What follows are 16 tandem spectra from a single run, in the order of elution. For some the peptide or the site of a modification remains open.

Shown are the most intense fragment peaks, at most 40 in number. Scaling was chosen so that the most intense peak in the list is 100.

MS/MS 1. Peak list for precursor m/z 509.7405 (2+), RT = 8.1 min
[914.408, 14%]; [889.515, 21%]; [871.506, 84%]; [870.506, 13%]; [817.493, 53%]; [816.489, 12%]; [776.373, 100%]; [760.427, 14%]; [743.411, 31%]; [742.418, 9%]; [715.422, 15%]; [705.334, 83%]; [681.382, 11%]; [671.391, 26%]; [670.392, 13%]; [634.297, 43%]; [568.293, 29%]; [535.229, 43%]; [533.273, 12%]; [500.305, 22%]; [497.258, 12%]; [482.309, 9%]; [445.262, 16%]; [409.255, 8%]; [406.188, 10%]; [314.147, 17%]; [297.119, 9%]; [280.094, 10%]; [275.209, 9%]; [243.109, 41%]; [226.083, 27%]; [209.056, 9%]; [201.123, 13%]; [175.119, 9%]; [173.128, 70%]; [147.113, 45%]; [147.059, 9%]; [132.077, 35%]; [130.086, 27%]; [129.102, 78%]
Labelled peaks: [(776.373, "y7"), (705.334, "y6"), (634.297, "y5"), (535.229, "y4"), (243.109, "b2"), (226.083, "b2-NH3"), (314.147, "b3"), (406.188, "y3"), (175.119, "y1"), (297.119, "b3-NH3")]
Peptide candidates: {"NQAAVEC(+71.04)GR": 0.75, "anything else": 0.25}

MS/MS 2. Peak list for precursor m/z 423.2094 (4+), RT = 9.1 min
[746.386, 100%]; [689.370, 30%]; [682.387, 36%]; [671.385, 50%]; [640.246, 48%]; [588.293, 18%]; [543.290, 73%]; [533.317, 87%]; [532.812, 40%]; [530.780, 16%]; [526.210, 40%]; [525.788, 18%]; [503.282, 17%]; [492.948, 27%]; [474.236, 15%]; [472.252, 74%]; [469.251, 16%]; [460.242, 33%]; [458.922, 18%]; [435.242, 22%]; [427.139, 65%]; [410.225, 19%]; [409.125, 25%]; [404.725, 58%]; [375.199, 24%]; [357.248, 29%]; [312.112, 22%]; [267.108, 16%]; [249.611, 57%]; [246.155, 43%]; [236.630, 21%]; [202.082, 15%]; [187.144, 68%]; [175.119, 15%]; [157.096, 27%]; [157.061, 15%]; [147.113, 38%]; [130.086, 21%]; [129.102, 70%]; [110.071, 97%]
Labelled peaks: [(110.071, "immonium H"), (472.252, "y4"), (543.290, "y5"), (427.139, "b3"), (404.725, "y7^2"), (671.385, "y6"), (640.246, "b5"), (246.155, "y2"), (526.210, "b4"), (460.242, "y12^3"), (409.125, "b3-H2O"), (375.199, "y3"), (312.112, "b2"), (236.630, "y4^2"), (525.788, "y9^2"), (469.251, "y8^2"), (267.108, "internal-EH"), (175.119, "y1")]
Peptide candidates: {"HC(+71.04)DVNIEHKAPEAR": 0.75, "anything else": 0.25}

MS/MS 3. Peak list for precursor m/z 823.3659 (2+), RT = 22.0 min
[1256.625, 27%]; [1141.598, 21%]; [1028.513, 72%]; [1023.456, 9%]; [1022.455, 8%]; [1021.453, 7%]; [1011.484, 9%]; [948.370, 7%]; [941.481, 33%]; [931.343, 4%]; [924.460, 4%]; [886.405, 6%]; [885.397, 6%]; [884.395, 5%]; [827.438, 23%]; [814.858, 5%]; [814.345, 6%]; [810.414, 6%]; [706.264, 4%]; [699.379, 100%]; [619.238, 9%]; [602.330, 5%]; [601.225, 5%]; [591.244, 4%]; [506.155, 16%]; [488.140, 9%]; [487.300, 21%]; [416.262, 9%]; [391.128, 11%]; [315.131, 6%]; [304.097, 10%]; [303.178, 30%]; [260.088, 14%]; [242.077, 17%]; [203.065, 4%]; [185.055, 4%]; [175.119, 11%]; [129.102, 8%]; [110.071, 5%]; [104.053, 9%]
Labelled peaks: none
Peptide candidates: no confident match

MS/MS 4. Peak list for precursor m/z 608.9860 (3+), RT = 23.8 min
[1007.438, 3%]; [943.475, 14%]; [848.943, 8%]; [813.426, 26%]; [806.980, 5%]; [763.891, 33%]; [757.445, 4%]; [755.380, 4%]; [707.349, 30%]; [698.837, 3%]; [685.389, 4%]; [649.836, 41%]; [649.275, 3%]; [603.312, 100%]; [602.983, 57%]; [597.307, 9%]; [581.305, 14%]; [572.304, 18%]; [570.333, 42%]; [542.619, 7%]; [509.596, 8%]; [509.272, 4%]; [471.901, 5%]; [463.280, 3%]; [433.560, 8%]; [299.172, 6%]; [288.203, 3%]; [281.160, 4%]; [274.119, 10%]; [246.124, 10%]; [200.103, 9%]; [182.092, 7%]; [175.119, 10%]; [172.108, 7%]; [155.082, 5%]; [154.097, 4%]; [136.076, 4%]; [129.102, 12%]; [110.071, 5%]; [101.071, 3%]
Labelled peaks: [(603.312, "parent-NH3^3"), (602.983, "parent-H2O^3"), (649.836, "y10^2"), (763.891, "y12^2"), (707.349, "y11^2"), (813.426, "y13^2"), (572.304, "y9-H2O^2"), (581.305, "y9^2"), (175.119, "y1"), (200.103, "b2"), (848.943, "y14^2"), (509.596, "y12^3"), (542.619, "y13^3"), (182.092, "b2-H2O"), (172.108, "a2"), (299.172, "b3"), (110.071, "immonium H"), (281.160, "b3-H2O"), (755.380, "y12-NH3^2"), (509.272, "b5-H2O"), (698.837, "y11-NH3^2"), (288.203, "y2"), (101.071, "a1")]
Peptide candidates: {"QAVLDHC(+71.04)EELARTLR": 0.60, "anything else": 0.40}

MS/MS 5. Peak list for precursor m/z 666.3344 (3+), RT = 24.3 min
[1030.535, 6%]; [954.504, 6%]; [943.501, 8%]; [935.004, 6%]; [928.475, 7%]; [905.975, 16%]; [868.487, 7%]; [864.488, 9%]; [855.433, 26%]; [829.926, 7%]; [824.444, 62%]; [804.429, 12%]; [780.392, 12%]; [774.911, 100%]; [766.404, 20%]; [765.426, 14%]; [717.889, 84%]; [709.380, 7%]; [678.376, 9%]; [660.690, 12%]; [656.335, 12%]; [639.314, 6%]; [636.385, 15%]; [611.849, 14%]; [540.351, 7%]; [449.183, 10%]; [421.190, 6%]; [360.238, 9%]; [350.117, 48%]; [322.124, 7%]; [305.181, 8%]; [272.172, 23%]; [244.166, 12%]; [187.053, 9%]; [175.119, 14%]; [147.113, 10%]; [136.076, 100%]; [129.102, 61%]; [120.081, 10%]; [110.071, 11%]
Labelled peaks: [(774.911, "y13^2"), (136.076, "immonium Y"), (717.889, "y12^2"), (824.444, "y14^2"), (350.117, "b3"), (766.404, "y13-NH3^2"), (905.975, "y15^2"), (636.385, "y5"), (765.426, "y6"), (175.119, "y1"), (611.849, "y10^2"), (449.183, "b4"), (187.053, "b2"), (864.488, "y7"), (360.238, "y3"), (709.380, "y12-NH3^2"), (322.124, "a3"), (421.190, "a4")]
Peptide candidates: {"(+26.02)-CGYVNPDRTTVEYIKGR": 0.85, "anything else": 0.15}
Modified residues: an acetaldehyde adduct on the N-terminus
Theoretical neutral mass: 1995.9836 Da
Error: -1.1 ppm
Matched intensity: 66%
Cleavages seen: 10 of 16

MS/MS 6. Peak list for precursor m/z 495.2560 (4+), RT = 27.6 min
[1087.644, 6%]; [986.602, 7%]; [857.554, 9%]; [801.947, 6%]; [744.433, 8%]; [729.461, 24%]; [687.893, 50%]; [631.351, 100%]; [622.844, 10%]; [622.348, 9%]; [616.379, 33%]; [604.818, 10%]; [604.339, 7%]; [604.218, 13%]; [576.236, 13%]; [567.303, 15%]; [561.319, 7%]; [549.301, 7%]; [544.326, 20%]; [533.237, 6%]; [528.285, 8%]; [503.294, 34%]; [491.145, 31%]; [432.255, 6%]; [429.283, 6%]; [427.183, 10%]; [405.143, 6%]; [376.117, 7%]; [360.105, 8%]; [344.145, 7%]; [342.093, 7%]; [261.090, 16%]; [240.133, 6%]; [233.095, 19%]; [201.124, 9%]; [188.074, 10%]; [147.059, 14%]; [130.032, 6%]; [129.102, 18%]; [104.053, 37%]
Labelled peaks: [(631.351, "y10^2"), (687.893, "y11^2"), (104.053, "immonium M"), (503.294, "y4"), (616.379, "y5"), (491.145, "b4"), (729.461, "y6"), (544.326, "y9^2"), (233.095, "a2"), (129.102, "y1-H2O"), (261.090, "b2"), (622.844, "y10-H2O^2 M+1"), (857.554, "y7"), (622.348, "y10-H2O^2"), (744.433, "y12^2"), (360.105, "internal-EDD"), (344.145, "internal-DDI"), (376.117, "b3"), (342.093, "internal-EDD-H2O"), (986.602, "y8"), (801.947, "y13^2"), (405.143, "internal-C(+71.04)TE"), (429.283, "y7^2"), (432.255, "y3"), (533.237, "internal-C(+71.04)TEK"), (1087.644, "y9")]
Peptide candidates: {"MEDDIIC(+71.04)TEKIIAERK": 0.90}
Modified residues: propionamide on C7
Chemical formula: C83H144N22O29S2
Theoretical neutral mass: 1976.9911 Da
Error: +1.9 ppm
Matched intensity: 78%
Cleavages seen: 12 of 15

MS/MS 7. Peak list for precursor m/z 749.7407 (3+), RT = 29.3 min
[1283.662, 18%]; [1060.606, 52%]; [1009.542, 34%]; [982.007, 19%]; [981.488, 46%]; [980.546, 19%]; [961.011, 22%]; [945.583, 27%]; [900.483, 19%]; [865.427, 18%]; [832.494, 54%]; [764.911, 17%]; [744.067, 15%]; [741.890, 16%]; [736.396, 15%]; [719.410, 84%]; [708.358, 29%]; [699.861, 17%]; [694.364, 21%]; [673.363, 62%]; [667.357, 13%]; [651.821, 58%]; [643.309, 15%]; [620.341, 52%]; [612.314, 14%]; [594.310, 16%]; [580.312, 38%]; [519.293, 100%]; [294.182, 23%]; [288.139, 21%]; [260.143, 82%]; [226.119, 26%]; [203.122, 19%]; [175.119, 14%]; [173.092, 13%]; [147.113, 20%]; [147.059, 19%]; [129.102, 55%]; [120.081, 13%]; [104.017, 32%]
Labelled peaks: [(519.293, "y4"), (719.410, "y6"), (260.143, "a2"), (651.821, "b11^2"), (129.102, "y1-H2O"), (832.494, "y7"), (620.341, "y5"), (1060.606, "y9"), (708.358, "b12^2"), (945.583, "y8"), (226.119, "internal-PQ"), (294.182, "y2"), (288.139, "b2"), (147.113, "y1"), (980.546, "y17^2"), (147.059, "a1"), (764.911, "b13^2"), (594.310, "b10^2"), (643.309, "b11-NH3^2"), (744.067, "parent-NH3^3"), (120.081, "immonium F")]
Peptide candidates: {"C(+71.04)IDKTKEQGIDLIVTPQFK": 0.70, "anything else": 0.30}

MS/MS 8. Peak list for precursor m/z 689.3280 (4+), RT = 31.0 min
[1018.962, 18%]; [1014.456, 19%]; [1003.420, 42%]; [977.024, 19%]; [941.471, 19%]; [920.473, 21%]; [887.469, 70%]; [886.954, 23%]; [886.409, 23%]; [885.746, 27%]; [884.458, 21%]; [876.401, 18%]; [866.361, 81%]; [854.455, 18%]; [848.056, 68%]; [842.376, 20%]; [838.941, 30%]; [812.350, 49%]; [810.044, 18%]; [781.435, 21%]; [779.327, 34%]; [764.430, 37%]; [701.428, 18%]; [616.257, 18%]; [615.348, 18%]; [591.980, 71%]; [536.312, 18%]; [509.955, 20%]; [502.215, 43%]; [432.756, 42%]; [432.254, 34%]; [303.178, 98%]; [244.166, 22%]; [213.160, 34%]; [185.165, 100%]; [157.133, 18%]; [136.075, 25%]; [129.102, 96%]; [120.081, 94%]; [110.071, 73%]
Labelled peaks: [(185.165, "a2"), (303.178, "y2"), (120.081, "immonium F"), (866.361, "y7"), (110.071, "immonium H"), (848.056, "y22^3"), (812.350, "y14^2"), (502.215, "y8^2"), (1003.420, "y8"), (213.160, "b2"), (779.327, "y6"), (885.746, "y23^3"), (136.075, "immonium Y"), (1018.962, "y18^2"), (876.401, "y15^2")]
Peptide candidates: {"VLDDKFGVEKGMMSTIHSYTN(-17.03)DQR": 0.35, "anything else": 0.65}

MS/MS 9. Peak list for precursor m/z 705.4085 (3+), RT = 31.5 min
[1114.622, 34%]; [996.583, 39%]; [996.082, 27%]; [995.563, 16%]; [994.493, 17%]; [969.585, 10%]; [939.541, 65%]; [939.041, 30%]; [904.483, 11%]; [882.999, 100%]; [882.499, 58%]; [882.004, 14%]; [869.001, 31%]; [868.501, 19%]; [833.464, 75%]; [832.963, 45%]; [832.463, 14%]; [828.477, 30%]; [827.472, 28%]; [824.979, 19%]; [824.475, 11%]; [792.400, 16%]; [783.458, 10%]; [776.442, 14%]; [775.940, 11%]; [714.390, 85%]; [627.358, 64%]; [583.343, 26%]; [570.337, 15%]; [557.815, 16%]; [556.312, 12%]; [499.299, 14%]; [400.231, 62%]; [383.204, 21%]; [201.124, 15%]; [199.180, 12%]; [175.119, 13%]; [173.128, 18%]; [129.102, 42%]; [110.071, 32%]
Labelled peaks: [(110.071, "immonium H"), (824.979, "y14^2 M+1"), (175.119, "y1"), (824.475, "y14^2"), (969.585, "y8")]
Peptide candidates: {"AN(-17.03)GLKSDLIHINQKLTIPR": 0.30, "anything else": 0.70}

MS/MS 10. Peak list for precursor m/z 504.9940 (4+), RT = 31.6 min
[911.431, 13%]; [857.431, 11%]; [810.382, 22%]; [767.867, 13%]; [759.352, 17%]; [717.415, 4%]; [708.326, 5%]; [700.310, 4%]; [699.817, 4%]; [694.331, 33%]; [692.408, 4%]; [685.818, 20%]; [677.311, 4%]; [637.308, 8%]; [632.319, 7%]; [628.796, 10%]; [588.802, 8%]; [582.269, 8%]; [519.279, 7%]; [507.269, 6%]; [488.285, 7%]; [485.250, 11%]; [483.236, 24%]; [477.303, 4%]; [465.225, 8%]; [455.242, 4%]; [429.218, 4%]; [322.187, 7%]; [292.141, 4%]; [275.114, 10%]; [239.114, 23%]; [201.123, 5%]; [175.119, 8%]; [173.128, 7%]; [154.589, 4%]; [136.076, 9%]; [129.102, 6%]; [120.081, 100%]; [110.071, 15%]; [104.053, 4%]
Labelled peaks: none
Peptide candidates: no peptide assigned

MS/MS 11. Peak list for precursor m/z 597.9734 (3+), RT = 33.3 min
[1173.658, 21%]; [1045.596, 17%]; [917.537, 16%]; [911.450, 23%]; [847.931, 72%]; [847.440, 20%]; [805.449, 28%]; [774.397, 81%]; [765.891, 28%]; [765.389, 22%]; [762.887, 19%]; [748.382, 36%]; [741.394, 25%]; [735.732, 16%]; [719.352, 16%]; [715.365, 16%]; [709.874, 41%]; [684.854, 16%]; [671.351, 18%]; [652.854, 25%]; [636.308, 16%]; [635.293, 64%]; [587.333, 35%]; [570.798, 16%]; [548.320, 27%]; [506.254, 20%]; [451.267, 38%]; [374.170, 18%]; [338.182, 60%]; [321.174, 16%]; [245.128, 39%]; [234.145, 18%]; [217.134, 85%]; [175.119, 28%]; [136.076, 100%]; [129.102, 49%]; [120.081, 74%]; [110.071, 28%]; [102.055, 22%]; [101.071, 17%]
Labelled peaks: [(217.134, "a2"), (774.397, "y14^2"), (120.081, "immonium F"), (847.931, "y15^2"), (129.102, "y1-H2O"), (709.874, "y13^2"), (245.128, "b2"), (587.333, "y11^2"), (765.891, "y14-H2O^2 M+1"), (652.854, "y12^2"), (765.389, "y14-H2O^2"), (102.055, "immonium E"), (1173.658, "y11"), (374.170, "b3"), (234.145, "y2"), (1045.596, "y9"), (101.071, "immonium Q"), (917.537, "y8"), (321.174, "y3")]
Peptide candidates: {"PFENMGAQLVREVSSK": 0.99}
Modified residues: none
Chemical formula: C77H126N22O25S
Theoretical neutral mass: 1790.8985 Da
Error: -0.1 ppm
Matched intensity: 53%
Cleavages seen: 9 of 15
Termini: one end was not made by the enzyme

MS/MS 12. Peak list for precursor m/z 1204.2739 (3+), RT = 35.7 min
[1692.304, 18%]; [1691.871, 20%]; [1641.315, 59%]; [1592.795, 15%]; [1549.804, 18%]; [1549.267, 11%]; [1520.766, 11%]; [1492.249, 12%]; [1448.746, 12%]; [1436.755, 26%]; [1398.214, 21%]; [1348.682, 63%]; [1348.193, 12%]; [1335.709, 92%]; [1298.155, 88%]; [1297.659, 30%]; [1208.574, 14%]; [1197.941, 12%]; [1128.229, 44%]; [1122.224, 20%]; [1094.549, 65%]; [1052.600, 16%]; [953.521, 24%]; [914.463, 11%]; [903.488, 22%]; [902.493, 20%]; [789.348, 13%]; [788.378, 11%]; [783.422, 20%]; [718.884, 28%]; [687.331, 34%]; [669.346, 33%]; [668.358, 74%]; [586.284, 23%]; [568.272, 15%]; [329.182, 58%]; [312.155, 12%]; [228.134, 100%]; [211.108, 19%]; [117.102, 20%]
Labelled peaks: [(228.134, "b2"), (1335.709, "y12"), (1298.155, "y24^2"), (668.358, "y12^2"), (1094.549, "b12-H2O"), (1348.682, "y25^2"), (1641.315, "y32^2"), (329.182, "b3"), (1128.229, "y33^3"), (718.884, "y13^2"), (1436.755, "y13"), (953.521, "y8"), (903.488, "y17^2"), (1398.214, "y26^2"), (783.422, "y6"), (1691.871, "y33^2"), (211.108, "b2-NH3"), (1052.600, "y9"), (1592.795, "y31^2"), (1448.746, "y27^2"), (1492.249, "y28^2"), (312.155, "b3-NH3"), (1197.941, "parent-H2O^3"), (914.463, "b10"), (1520.766, "y29^2"), (1549.267, "y30^2")]
Peptide candidates: {"VQTPSGGSTVTPDGEIYDGKALTPGEVGISYVMRK selected as M+1": 0.90}
Modified residues: none
Chemical formula: C157H253N41O54S
Theoretical neutral mass: 3608.8032 Da
Matched intensity: 77%
Cleavages seen: 16 of 34

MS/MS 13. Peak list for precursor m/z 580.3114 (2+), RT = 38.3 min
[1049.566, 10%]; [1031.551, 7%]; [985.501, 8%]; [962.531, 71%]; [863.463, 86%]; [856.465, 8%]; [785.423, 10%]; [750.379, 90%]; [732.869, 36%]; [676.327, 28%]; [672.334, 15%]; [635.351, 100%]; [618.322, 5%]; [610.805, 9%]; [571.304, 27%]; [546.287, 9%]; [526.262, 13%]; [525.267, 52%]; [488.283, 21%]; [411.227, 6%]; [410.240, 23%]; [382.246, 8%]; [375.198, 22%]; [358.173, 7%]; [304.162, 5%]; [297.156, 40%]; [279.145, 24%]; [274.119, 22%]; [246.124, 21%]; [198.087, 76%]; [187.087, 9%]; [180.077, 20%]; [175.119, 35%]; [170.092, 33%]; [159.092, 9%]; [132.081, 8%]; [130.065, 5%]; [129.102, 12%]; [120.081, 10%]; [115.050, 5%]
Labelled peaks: [(635.351, "y5"), (750.379, "y6"), (863.463, "y7"), (198.087, "b2"), (962.531, "y8"), (525.267, "b5"), (297.156, "b3"), (175.119, "y1"), (170.092, "a2"), (571.304, "parent-H2O^2"), (279.145, "b3-H2O"), (410.240, "b4"), (375.198, "y3"), (488.283, "y4"), (180.077, "b2-H2O"), (672.334, "b6"), (785.423, "b7"), (120.081, "immonium F"), (382.246, "a4"), (985.501, "b9"), (1031.551, "y9"), (358.173, "y3-NH3"), (618.322, "y5-NH3"), (304.162, "y2")]
Peptide candidates: {"QS(-18.01)VLDFIAER": 0.85, "anything else": 0.15}
Modified residues: dehydration on S2
Chemical formula: C52H82N14O16
Theoretical neutral mass: 1158.6033 Da
Error: +4.2 ppm
Matched intensity: 79%
Cleavages seen: 9 of 9

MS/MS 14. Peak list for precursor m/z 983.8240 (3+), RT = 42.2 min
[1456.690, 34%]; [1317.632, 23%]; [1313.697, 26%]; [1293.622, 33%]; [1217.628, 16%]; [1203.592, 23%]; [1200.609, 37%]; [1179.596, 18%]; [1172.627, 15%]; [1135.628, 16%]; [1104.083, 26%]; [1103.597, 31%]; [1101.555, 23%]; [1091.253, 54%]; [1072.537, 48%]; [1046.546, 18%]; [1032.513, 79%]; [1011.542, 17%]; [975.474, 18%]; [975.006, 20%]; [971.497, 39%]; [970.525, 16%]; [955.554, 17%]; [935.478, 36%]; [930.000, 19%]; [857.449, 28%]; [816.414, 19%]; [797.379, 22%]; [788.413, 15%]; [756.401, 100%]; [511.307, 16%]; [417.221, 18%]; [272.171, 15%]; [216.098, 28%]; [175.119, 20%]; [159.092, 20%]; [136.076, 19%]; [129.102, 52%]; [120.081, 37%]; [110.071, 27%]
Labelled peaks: [(756.401, "y6"), (1072.537, "y9"), (971.497, "y8"), (1200.609, "b10"), (120.081, "immonium F"), (216.098, "b2"), (857.449, "y7"), (1313.697, "b11"), (1101.555, "b9"), (1203.592, "y10"), (1317.632, "y11"), (159.092, "immonium W"), (175.119, "y1"), (816.414, "b14^2"), (417.221, "y3"), (970.525, "b8"), (1172.627, "a10")]
Peptide candidates: {"TNWPTRTLMVLGNFNMTNTPELNQR selected as M+1": 0.98}
Modified residues: none
Chemical formula: C127H202N38O39S2
Theoretical neutral mass: 2947.4433 Da
Matched intensity: 46%
Cleavages seen: 13 of 24

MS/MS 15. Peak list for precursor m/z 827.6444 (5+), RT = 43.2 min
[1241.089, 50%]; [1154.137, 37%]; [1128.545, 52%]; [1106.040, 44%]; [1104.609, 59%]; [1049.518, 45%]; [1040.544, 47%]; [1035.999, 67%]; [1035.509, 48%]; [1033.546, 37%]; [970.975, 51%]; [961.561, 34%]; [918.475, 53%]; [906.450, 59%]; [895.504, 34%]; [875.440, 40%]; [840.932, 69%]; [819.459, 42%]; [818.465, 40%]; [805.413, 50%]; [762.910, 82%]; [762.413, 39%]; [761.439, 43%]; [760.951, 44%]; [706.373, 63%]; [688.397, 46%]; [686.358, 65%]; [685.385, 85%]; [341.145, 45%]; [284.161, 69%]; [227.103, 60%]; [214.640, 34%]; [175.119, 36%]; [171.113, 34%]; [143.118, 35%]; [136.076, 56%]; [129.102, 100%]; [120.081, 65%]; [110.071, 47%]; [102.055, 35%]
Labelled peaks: [(685.385, "b6"), (840.932, "y15^2"), (686.358, "y6"), (906.450, "y16^2"), (970.975, "y17^2"), (1241.089, "y22^2"), (805.413, "y14^2"), (1035.509, "y18^2"), (1040.544, "y9"), (688.397, "b19^3"), (341.145, "internal-PEN"), (760.951, "b14-H2O^2"), (761.439, "b14-NH3^2"), (175.119, "y1"), (102.055, "immonium E")]
Peptide candidates: {"RMAVLNPLKVTITTLPENAEEMAEVLNNPEKPEEGVR selected as M+2": 0.85, "anything else": 0.15}
Modified residues: none
Chemical formula: C178H299N49O59S2
Theoretical neutral mass: 4131.1344 Da
Matched intensity: 38%
Cleavages seen: 10 of 36

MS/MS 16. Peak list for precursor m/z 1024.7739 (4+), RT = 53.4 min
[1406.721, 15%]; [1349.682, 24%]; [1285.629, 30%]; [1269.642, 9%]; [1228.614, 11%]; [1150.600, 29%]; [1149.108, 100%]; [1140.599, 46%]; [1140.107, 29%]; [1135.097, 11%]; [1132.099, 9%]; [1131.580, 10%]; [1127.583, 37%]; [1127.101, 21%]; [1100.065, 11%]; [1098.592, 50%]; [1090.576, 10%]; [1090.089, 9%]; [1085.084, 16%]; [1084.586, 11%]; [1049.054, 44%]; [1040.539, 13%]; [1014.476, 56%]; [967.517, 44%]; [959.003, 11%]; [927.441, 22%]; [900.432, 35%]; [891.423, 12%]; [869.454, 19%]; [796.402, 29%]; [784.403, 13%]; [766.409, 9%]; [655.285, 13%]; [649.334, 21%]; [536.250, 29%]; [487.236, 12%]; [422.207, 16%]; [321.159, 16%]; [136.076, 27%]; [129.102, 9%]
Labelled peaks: [(1149.108, "b21^2"), (1014.476, "y8"), (1098.592, "b20^2"), (1140.599, "b21-NH3^2"), (1049.054, "b19^2"), (967.517, "b18^2"), (900.432, "y17^2"), (1285.629, "y11"), (796.402, "y6"), (1140.107, "b21-H2O^2"), (536.250, "y4"), (136.076, "immonium Y"), (1349.682, "b26^2"), (927.441, "y7"), (649.334, "y5"), (869.454, "b16^2"), (321.159, "y2"), (422.207, "y3"), (1040.539, "b19-NH3^2"), (784.403, "b14^2"), (891.423, "y17-H2O^2"), (959.003, "b18-NH3^2"), (1228.614, "y10"), (129.102, "y1-H2O"), (766.409, "b21^3")]
Peptide candidates: {"QADWDAALRGVRLDGLPVYVTPGSCGLGTLSMFLNTC(+71.04)K": 0.40, "anything else": 0.60}

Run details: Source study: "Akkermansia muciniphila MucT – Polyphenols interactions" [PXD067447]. The sample material stems from Akkermansia muciniphila ATCC BAA-835. The sample: strain: MucT (ATCC BAA-835); material: cells; medium: basal medium; treatment: vehicle control; time: 21 h. Digestion enzyme: trypsin. The mass spectrometer used was Orbitrap Exploris 480, with HCD as the fragmentation method.